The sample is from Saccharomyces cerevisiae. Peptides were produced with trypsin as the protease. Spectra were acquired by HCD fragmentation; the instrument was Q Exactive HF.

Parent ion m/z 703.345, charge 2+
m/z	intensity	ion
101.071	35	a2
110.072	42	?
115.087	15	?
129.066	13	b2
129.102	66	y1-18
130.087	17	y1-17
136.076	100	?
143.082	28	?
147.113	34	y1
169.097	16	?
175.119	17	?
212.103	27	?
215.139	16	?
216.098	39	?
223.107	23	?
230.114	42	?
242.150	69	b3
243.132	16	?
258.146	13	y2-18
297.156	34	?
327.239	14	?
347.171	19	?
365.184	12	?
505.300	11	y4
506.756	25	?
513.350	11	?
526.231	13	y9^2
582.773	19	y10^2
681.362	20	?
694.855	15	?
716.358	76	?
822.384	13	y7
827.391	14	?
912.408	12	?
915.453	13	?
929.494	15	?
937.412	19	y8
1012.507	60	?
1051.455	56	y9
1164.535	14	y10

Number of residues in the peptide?
13 amino acid residues.

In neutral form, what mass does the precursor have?
1404.675 Da = 2 × (m/z − 1.00728).

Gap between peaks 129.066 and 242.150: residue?
Measured gap 113.084 versus residue mass 113.084: a match to leucine or isoleucine (L/I).

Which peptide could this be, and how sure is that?
AGLINDDSDKTEK
Estimated confidence: very high

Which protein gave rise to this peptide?
27S pre-rRNA (guanosine(2922)-2'-O)-methyltransferase (SPB1, P25582), residues 758 to 770.

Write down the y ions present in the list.
y1, y4, y7, y8, y9 and y10.

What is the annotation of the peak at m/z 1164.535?
mz=1164.535; ion=y10; description=the last 10 residues (INDDSDKTEK), charge 1+